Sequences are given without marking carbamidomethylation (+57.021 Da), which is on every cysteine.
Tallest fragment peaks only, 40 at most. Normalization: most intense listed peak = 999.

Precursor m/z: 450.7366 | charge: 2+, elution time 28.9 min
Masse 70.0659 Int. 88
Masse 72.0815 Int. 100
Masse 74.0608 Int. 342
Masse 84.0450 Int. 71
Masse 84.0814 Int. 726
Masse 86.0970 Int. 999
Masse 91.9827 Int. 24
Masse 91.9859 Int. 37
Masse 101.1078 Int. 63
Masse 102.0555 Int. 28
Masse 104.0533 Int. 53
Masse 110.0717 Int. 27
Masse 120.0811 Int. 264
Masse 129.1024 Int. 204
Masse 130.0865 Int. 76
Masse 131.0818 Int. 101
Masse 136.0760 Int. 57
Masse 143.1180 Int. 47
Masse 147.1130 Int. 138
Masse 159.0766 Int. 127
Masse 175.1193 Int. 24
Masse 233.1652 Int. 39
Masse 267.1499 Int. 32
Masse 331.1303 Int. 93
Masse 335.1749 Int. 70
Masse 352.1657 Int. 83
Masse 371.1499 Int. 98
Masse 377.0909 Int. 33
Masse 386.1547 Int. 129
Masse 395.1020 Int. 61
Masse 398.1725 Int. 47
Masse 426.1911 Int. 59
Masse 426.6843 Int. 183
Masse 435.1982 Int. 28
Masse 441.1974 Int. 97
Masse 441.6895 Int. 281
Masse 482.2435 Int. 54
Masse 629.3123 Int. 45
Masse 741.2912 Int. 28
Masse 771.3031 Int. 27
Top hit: TGIFFGMK
Estimated probability: 0.99
Elemental formula: C43H65N9O10S; Theoretical neutral mass: 899.4575 Da; Explained intensity: 66%; Bond coverage: 5 of 7; Protein match: Tryptophan synthase beta chain (trpB, A0ABR9Z490); Location: 275-282; Species: Vibrio anguillarum; Measured neutral mass: 899.459 Da; Residues whose order the peaks leave open: T1-G2, G6-M7
Ion assignments:
74.0608	a1
84.0814	Imm-K-NH3
86.0970	Imm-L/I
101.1078	Imm-K
104.0533	Imm-M
120.0811	Imm-F
129.1024	y1-H2O
130.0865	y1-NH3
131.0818	a2
147.1130	y1
159.0766	b2
335.1749	y3
352.1657	internal FFG
482.2435	y4
629.3123	y5

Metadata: Sampled organism(s): Vibrio anguillarum. Protease: trypsin. The fragmentation method was HCD, and the measurements were made on Q Exactive.